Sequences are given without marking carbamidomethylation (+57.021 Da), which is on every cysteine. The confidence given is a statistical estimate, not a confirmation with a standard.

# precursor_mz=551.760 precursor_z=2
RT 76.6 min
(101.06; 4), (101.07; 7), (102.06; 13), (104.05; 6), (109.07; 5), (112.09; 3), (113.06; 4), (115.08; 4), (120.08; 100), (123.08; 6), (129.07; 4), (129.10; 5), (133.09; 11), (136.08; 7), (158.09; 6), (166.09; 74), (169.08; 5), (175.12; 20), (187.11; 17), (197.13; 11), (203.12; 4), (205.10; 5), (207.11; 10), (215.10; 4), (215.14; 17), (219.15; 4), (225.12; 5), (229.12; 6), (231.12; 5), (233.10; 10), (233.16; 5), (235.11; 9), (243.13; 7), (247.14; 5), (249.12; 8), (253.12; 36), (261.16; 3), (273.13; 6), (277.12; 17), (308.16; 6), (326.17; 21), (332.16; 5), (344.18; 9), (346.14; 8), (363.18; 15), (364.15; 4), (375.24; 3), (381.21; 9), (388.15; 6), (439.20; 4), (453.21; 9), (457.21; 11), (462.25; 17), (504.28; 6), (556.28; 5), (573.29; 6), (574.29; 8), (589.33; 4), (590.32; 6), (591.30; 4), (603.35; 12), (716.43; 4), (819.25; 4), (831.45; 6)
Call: ELTMVFESF (prob. 99%)
Modifications: none
Calculated monoisotopic mass: 1101.5052 Da
Explained intensity: 58%
Backbone bonds with an ion: 5 of 8
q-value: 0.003
Measured neutral mass: 1101.505 Da
Order taken from the database: E1-L2, M4-V5, F6-E7
Peak labels: 120.08 [F immonium], 166.09 [y1], 253.12 [y2], 326.17 [b3-H2O], 215.14 [a2], 277.12 [internal FE], 102.06 [a1], 457.21 [b4-H2O], 233.10 [internal TM], 235.11 [y2-H2O], 344.18 [b3], 574.29 [b5], 249.12 [internal FE-CO], 243.13 [b2], 104.05 [M immonium], 556.28 [b5-H2O], 332.16 [internal TMV], 231.12 [internal MV], 247.14 [internal VF], 225.12 [b2-H2O], 205.10 [internal TM-CO], 364.15 [y3-H2O], 203.12 [internal MV-CO], 219.15 [internal VF-CO]

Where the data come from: Digested with trypsin. Tandem mass spectra were obtained on Q Exactive HF by means of HCD fragmentation.